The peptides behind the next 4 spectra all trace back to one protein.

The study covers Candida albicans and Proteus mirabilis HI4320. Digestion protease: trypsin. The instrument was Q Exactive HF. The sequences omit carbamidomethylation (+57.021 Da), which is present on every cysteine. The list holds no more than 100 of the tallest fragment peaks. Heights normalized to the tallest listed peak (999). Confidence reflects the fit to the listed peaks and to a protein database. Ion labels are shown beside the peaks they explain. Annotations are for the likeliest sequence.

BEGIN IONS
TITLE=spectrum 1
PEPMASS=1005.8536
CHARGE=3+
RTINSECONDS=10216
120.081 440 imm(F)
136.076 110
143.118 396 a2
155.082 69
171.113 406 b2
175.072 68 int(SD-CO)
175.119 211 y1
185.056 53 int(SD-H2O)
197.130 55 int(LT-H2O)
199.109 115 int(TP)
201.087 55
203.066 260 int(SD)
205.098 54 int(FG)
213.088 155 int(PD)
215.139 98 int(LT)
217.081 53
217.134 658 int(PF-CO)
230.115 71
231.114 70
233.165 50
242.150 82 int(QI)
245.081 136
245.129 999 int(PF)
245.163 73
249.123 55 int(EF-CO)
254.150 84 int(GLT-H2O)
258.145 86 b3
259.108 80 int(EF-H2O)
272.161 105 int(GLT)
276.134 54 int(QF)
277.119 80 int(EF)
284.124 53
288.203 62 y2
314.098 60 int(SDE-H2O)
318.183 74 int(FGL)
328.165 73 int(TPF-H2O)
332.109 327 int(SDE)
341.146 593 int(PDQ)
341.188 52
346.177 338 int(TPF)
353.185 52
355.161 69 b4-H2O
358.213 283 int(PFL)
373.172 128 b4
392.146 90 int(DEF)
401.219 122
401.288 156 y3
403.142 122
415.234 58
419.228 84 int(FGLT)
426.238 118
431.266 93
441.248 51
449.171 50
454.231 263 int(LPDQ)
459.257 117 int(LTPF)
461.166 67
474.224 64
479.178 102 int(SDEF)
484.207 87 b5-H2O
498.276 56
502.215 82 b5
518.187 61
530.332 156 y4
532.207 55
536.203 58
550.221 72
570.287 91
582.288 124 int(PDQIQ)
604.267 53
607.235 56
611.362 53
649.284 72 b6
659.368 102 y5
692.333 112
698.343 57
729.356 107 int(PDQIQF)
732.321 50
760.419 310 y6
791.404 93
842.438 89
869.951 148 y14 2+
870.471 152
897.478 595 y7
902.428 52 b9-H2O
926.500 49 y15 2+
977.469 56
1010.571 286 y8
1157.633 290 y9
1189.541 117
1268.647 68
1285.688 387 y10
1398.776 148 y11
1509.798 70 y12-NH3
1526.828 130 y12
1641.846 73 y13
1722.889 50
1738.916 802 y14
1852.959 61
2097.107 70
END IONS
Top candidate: AVSDEFGLTPFLPDQIQFIHTEELLR, probability 99%

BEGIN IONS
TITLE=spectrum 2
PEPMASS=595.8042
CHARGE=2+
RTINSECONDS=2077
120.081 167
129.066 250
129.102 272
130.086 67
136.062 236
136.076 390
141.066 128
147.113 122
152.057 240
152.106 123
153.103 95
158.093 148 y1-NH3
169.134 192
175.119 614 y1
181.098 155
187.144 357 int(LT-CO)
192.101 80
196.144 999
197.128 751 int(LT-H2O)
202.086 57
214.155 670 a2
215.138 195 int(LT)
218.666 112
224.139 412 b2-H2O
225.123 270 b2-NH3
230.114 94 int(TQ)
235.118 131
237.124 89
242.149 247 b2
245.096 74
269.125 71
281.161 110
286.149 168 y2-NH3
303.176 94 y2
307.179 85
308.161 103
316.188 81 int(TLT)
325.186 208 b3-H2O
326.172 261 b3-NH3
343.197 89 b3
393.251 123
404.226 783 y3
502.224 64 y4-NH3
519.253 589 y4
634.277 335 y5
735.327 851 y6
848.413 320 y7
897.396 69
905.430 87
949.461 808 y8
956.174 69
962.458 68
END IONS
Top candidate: QLTLTDDTQR, probability 99%

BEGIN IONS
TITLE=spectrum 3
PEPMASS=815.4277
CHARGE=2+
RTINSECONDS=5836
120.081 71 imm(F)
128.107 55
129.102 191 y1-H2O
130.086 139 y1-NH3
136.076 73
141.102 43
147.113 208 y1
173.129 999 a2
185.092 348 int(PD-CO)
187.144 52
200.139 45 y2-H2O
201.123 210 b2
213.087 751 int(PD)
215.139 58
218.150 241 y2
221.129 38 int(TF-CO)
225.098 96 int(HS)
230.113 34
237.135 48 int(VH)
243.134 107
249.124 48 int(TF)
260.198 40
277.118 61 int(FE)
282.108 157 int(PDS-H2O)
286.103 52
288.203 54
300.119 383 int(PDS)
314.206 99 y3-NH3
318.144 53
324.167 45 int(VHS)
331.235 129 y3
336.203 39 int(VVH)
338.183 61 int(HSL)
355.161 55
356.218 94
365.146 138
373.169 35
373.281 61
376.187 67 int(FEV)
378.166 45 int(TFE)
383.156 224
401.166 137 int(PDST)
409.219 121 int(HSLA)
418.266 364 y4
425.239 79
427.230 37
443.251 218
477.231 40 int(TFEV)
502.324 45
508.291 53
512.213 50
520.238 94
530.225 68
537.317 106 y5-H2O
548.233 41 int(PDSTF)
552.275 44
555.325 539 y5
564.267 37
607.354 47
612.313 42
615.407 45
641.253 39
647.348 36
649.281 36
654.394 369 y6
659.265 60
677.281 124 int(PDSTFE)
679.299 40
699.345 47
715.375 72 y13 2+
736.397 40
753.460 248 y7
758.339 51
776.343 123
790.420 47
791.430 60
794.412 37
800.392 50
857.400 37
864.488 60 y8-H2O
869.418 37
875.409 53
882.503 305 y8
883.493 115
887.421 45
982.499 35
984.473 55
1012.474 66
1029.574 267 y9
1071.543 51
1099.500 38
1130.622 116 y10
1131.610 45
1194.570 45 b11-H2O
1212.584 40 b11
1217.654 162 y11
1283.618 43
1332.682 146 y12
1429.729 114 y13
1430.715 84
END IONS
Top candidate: SLPDSTFEVVHSLAK, probability 99%

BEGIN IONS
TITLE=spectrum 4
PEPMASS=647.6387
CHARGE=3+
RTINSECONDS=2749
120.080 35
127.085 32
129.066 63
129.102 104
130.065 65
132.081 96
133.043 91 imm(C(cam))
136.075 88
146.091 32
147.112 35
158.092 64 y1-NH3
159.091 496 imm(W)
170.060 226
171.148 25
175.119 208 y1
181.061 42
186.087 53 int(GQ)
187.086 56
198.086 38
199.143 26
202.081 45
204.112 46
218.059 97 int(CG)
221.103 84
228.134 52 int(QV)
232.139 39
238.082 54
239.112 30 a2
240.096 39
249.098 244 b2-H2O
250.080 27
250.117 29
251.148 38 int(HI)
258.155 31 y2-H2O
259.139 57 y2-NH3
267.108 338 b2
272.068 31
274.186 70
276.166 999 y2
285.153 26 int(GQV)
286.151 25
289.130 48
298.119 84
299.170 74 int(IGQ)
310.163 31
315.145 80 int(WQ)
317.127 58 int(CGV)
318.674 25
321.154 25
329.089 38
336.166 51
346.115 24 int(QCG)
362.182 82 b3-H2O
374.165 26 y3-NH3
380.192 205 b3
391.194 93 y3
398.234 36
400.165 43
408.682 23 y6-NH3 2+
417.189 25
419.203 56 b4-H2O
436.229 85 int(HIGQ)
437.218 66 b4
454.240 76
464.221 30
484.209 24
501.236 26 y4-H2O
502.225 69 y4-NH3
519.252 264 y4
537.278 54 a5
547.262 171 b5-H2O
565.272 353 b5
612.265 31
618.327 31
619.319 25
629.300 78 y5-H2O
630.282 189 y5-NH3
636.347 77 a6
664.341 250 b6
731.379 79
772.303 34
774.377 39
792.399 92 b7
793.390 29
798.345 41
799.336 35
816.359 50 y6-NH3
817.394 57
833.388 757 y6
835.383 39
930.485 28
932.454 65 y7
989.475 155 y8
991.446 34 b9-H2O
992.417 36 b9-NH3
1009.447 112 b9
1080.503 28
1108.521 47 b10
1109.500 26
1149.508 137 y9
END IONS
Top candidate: EHIGQVQCGVWQQDTR, probability 99%

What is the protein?
Aspartate--ammonia ligase (asnA, B4F0D5, Proteus mirabilis).

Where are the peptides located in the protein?
SLPDSTFEVVHSLAK (61-75), AVSDEFGLTPFLPDQIQFIHTEELLR (150-175), QLTLTDDTQR (264-273), EHIGQVQCGVWQQDTR (308-323).

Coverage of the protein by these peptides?
Together they cover 67 out of 330 residues (20%).